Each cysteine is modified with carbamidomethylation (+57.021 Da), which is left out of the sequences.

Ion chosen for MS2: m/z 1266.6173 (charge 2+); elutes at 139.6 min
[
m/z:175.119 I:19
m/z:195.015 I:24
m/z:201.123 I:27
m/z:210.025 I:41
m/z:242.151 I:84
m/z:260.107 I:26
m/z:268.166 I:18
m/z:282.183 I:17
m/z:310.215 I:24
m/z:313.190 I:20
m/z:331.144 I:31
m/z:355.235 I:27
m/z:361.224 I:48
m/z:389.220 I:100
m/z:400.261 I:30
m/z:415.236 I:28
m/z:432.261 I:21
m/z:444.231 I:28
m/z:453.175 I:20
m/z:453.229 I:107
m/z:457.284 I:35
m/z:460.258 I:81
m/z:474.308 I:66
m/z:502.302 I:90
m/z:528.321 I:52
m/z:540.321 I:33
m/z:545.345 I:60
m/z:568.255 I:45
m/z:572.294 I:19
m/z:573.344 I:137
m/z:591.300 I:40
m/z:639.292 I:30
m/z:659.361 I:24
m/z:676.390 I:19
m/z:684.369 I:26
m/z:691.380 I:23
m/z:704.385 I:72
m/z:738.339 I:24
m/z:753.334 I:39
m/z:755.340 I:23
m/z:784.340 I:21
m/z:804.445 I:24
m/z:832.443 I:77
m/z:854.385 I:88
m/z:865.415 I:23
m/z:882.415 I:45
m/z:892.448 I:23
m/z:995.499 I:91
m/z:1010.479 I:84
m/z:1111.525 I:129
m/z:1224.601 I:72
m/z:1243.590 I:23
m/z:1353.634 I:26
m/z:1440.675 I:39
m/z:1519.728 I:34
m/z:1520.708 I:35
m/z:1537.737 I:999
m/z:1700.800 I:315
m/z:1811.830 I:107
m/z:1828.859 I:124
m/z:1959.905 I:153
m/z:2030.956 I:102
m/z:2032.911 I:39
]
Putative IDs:
#1 AGLFLAMQYPSEITGVTNADFMR - almost certain
Mods: none
Elemental formula: C113H174N28O34S2
Calculated mass: 2531.2189 Da
Share of listed intensity explained: 81%
Bonds covered: 18 of 22
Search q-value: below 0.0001
Fragment ions: 175.12 -> y1, 201.12 -> internal VT, 242.15 -> b3, 260.11 -> internal MQ, 331.14 -> internal AMQ, 361.22 -> a4, 389.22 -> b4, 444.23 -> internal LAMQ, 453.23 -> y3, 474.31 -> a5, 502.30 -> b5, 545.35 -> a6, 568.26 -> y4, 573.34 -> b6, 639.29 -> y5, 676.39 -> a7, 704.39 -> b7, 753.33 -> y6, 804.45 -> a8, 832.44 -> b8, 854.39 -> y7, 995.50 -> b9, 1010.48 -> y9, 1111.53 -> y10, 1224.60 -> y11, 1353.63 -> y12, 1440.68 -> y13, 1519.73 -> y14-H2O, 1520.71 -> y14-NH3, 1537.74 -> y14, 1700.80 -> y15, 1811.83 -> y16-NH3, 1828.86 -> y16, 1959.91 -> y17, 2030.96 -> y18

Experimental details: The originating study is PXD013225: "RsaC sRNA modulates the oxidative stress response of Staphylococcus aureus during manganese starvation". Sample: Staphylococcus aureus. Sample conditions: material: cytoplasmic proteins; method: label-free nanoLC-MS/MS. The peptides come from proteins digested with trypsin.